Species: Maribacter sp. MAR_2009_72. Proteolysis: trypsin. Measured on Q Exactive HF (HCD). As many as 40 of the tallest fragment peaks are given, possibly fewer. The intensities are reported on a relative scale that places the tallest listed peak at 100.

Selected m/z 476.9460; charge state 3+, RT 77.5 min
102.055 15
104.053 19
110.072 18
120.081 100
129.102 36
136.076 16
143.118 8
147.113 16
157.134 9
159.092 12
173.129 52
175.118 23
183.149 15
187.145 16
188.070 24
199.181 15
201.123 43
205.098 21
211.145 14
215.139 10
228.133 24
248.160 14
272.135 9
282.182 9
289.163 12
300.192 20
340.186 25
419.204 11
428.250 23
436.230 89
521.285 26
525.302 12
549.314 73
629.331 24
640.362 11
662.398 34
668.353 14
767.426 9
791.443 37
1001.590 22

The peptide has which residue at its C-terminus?
Arginine, written R.

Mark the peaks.
175.118 y1
289.163 y2
436.230 y3
549.314 y4
662.398 y5
791.443 y6
201.123 b2
300.192 b3
428.250 b4
525.302 b5
767.426 b7
272.135 y2-NH3
419.204 y3-NH3
282.182 b3-H2O
173.129 a2
183.149 int(PL-CO)
211.145 int(PL)
228.133 int(VQ)
340.186 int(PLE)
102.055 immonium E
120.081 immonium F

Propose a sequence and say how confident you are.
SLVQPLEIIFNR
Match confidence: 0.99
Close rivals: nothing close

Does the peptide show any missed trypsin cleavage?
None.